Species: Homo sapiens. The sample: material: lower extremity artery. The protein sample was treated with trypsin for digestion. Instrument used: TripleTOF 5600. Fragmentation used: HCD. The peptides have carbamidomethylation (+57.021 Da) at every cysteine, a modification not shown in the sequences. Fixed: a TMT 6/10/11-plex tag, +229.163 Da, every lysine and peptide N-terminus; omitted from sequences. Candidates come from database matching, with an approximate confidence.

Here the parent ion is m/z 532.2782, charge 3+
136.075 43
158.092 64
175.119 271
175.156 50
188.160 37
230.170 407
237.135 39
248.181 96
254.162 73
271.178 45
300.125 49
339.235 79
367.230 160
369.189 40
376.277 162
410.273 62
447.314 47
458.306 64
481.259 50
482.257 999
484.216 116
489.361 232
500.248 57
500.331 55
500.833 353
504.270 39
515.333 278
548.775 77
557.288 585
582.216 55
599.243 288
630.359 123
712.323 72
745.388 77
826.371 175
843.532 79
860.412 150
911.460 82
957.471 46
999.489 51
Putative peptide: HDPRDDDLNLR (confidence 99%)
Elemental formula: C63[13C]4H108N21[15N]O23; Calculated monoisotopic mass: 1593.8062 Da; Mass error: +4.1 ppm; Order not fixed by the main ion series: P3-R4, L8-L10
Peak labels: y1-NH3 = 158.092; y1 = 175.119; whole tag = 230.170; int(PR) = 254.162; y2-NH3 = 271.178; a1 = 339.235; b1 = 367.230; int(DPR) = 369.189; b2 = 482.257; int(DPRD) = 484.216; y8-NH3²⁺ = 500.248; y4 = 515.333; y9-NH3²⁺ = 548.775; y9²⁺ = 557.288; int(PRDDD) = 599.243; y5 = 630.359; y6 = 745.388; y7 = 860.412; y8-NH3 = 999.489